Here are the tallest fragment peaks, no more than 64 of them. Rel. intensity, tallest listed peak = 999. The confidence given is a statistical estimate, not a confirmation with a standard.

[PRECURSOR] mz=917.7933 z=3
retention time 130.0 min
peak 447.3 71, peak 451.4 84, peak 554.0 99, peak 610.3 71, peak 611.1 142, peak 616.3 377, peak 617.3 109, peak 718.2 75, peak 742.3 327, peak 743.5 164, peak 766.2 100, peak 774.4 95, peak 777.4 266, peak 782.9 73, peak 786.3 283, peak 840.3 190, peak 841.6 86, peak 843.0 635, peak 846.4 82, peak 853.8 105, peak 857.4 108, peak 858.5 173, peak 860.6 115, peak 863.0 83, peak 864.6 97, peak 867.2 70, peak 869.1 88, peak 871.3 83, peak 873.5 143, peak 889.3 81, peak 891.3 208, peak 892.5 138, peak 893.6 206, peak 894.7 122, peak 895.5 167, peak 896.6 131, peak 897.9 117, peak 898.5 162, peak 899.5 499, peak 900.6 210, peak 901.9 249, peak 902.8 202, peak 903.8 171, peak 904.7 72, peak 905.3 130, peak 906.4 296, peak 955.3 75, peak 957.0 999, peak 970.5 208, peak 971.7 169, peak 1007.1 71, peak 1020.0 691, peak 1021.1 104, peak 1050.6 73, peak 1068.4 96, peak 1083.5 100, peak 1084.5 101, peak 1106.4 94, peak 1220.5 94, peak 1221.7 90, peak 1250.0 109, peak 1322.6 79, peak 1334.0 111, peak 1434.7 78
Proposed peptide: (tmtpro)-AAATFNPELITHILDGS(ph)PENTR 98%
Modifications: a TMTpro tag on the N-terminus and phosphorylation on S17
Precursor mass error: -0.7 ppm
Share of listed intensity explained: 51%
Backbone bonds with an ion: 8 of 21
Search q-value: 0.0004
Order not shown by the fragments: A1-A2, A3-E8, I10-H12, G16-S17, P18-R22
Explained peaks:
peak 447.3 71 b2, peak 451.4 84 none, peak 554.0 99 none, peak 610.3 71 b9++, peak 611.1 142 none, peak 616.3 377 y5, peak 617.3 109 y5 isotope, peak 718.2 75 y13-H3PO4++, peak 742.3 327 y7-H3PO4, peak 743.5 164 y7-H3PO4 isotope, peak 766.2 100 none, peak 774.4 95 y14-H3PO4++, peak 777.4 266 none, peak 782.9 73 none, peak 786.3 283 b12++, peak 840.3 190 y7, peak 841.6 86 none, peak 843.0 635 b13++, peak 846.4 82 none, peak 853.8 105 none, peak 857.4 108 y8-H3PO4, peak 858.5 173 none, peak 860.6 115 none, peak 863.0 83 none, peak 864.6 97 none, peak 867.2 70 none, peak 869.1 88 none, peak 871.3 83 none, peak 873.5 143 none, peak 889.3 81 none, peak 891.3 208 none, peak 892.5 138 none, peak 893.6 206 none, peak 894.7 122 none, peak 895.5 167 none, peak 896.6 131 none, peak 897.9 117 none, peak 898.5 162 none, peak 899.5 499 b14++, peak 900.6 210 none, peak 901.9 249 none, peak 902.8 202 none, peak 903.8 171 none, peak 904.7 72 none, peak 905.3 130 none, peak 906.4 296 none, peak 955.3 75 y8, peak 957.0 999 b15++, peak 970.5 208 y9-H3PO4, peak 971.7 169 none, peak 1007.1 71 none, peak 1020.0 691 b17-H3PO4++, peak 1021.1 104 none, peak 1050.6 73 y9-H2O, peak 1068.4 96 none, peak 1083.5 100 y10-H3PO4, peak 1084.5 101 none, peak 1106.4 94 b8, peak 1220.5 94 y11-H3PO4, peak 1221.7 90 y11-H3PO4 isotope, peak 1250.0 109 none, peak 1322.6 79 none, peak 1334.0 111 none, peak 1434.7 78 y13-H3PO4

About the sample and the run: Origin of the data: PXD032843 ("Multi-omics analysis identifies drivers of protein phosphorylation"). Source organism: Mus musculus. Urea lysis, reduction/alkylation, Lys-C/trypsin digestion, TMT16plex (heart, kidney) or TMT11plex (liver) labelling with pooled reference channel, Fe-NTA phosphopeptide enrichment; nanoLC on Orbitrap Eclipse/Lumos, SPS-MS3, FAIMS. Sample details: strain: Collaborative Cross strains (mixed in multiplex); material: kidney; treatment: fasted 6 hours; extract: Fe-NTA phosphopeptide enrichment; multiplexed samples: male and female mice of 58 Collaborative Cross strains plus pooled reference. The digesting enzyme was trypsin. Spectra were acquired by CID fragmentation. Expect fragment mass errors of up to 0.5 m/z.